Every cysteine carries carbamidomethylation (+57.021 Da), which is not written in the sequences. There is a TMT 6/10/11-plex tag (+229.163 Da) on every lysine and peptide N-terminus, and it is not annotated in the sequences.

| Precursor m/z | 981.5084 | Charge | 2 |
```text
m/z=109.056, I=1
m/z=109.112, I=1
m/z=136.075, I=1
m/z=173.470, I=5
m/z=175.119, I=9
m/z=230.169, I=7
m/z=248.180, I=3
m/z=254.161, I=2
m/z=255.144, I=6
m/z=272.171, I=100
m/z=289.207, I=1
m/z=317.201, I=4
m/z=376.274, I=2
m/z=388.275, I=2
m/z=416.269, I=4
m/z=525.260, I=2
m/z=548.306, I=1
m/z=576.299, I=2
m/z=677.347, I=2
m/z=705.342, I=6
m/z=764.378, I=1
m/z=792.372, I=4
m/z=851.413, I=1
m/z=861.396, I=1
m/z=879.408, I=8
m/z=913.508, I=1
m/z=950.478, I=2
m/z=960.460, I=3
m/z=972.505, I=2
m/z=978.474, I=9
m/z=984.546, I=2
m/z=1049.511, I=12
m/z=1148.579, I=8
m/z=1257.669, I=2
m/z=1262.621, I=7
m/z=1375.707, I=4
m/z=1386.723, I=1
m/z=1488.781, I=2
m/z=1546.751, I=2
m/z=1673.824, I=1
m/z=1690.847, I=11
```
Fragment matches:
m/z 175.119: y1+
m/z 272.171: y2+
m/z 913.508: y8+
m/z 984.546: y9+
m/z 1257.669: y12+
m/z 1386.723: y13+
m/z 1546.751: y14+
m/z 317.201: b1+
m/z 416.269: b2+
m/z 576.299: b3+
m/z 705.342: b4+
m/z 792.372: b5+
m/z 879.408: b6+
m/z 978.474: b7+
m/z 1049.511: b8+
m/z 1148.579: b9+
m/z 1262.621: b10+
m/z 1375.707: b11+
m/z 1488.781: b12+
m/z 1690.847: b14+
m/z 254.161: y2-H2O+
m/z 255.144: y2-NH3+
m/z 861.396: b6-H2O+
m/z 960.460: b7-H2O+
m/z 1673.824: b14-NH3+
m/z 289.207: a1+
m/z 388.275: a2+
m/z 548.306: a3+
m/z 677.347: a4+
m/z 764.378: a5+
m/z 851.413: a6+
m/z 950.478: a7+
m/z 972.505: precursor-H2O++
m/z 230.169: tag ion
Ranking:
- SVCESSVAVNILSDPR: 99%
Modifications: only the fixed ones | Mass error: -3.5 ppm | Share of listed intensity explained: 94% | Backbone bonds with an ion: 14 of 15 | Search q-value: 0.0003 | Species: Chaetomium thermophilum | Neutral mass: 1961.002 Da

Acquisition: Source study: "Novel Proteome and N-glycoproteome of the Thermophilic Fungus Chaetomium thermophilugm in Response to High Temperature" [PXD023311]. The specimen is from Thermochaetoides thermophila. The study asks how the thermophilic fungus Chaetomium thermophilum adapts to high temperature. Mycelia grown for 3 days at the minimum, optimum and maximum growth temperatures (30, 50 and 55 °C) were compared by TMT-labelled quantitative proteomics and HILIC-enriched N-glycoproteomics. The sample: strain: CGMCC 3.17990; material: mycelium; medium: CCM medium; time: 3 days growth; temperature: 30, 50 and 55 °C mixed in one TMT set; fraction: 1. Protein cleavage by trypsin. Mass spectrometer Q Exactive Plus, fragmentation HCD.